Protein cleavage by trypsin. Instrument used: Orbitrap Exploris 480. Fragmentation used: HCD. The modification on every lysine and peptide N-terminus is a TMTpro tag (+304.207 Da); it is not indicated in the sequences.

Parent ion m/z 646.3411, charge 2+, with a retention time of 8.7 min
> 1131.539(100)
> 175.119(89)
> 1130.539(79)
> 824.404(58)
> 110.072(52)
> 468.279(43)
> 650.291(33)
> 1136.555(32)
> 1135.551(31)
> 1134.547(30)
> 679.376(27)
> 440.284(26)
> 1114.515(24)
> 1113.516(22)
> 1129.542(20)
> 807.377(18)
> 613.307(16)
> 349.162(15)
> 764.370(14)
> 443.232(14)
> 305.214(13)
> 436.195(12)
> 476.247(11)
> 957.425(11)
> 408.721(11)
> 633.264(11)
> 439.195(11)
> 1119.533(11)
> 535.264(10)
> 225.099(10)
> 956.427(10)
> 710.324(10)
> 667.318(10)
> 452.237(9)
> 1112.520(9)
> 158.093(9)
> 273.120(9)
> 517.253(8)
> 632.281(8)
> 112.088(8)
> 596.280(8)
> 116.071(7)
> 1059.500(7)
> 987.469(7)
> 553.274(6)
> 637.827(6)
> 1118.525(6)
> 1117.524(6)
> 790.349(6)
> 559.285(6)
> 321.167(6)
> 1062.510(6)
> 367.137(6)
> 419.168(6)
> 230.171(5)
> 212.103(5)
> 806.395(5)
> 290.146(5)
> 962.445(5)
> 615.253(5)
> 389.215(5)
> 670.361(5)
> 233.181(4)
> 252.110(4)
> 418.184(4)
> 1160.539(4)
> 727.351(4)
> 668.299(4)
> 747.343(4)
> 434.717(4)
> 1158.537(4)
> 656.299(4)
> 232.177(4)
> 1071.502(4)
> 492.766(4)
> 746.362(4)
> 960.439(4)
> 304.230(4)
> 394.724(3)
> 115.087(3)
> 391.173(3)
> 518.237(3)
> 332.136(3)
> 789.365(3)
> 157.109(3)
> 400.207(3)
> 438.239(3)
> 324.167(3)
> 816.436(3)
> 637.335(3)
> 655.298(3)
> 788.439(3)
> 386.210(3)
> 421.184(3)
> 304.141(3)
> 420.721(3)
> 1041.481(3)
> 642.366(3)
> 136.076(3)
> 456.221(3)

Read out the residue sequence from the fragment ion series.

The 2+ precursor at m/z 646.3411 corresponds to a neutral mass of 1290.668 Da.

y series, C-terminal residue first, counted from water plus a proton (19.018):
y1 175.119: +156.101 = R
y2 290.146: +115.027 = D
y3 389.215: +99.069 = V
y4 476.247: +87.032 = S
y5 613.307: +137.060 = H
y6 727.351: +114.044 = N
y7 824.404: +97.053 = P
MH+ minus the last y ion: 467.27 = Y with the terminal +304.21

b ions in order from the N-terminus, measured from a proton (1.007):
b1 468.279: +467.272 = Y with the terminal +304.21
b3 679.376: +211.097 = a mass that would fit N + P
b4 816.436: +137.060 = H

The matching sequence is YPNHSVDR, which has a calculated mass of 1290.664 Da.

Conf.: 99%
Peak identities: 110.072 [immonium H], 112.088 [immonium R-NH3], 136.076 [immonium Y], 157.109 [y1-H2O], 158.093 [y1-NH3], 175.119 [y1], 273.120 [y2-NH3], 290.146 [y2], 305.214 [whole tag], 324.167 [internal HSV], 349.162 [internal PNH], 389.215 [y3], 400.207 [b4-NH3^2], 408.721 [b4^2], 436.195 [internal PNHS], 439.195 [internal HSVD], 440.284 [a1], 443.232 [b5-H2O^2], 452.237 [b5^2], 468.279 [b1], 476.247 [y4], 492.766 [b6-H2O^2], 535.264 [internal PNHSV], 559.285 [b7^2], 596.280 [y5-NH3], 613.307 [y5], 637.335 [parent-H2O^2], 637.827 [parent-NH3^2], 650.291 [internal PNHSVD], 679.376 [b3], 710.324 [y6-NH3], 727.351 [y6], 788.439 [a4], 806.395 [y7-H2O], 807.377 [y7-NH3], 816.436 [b4], 824.404 [y7]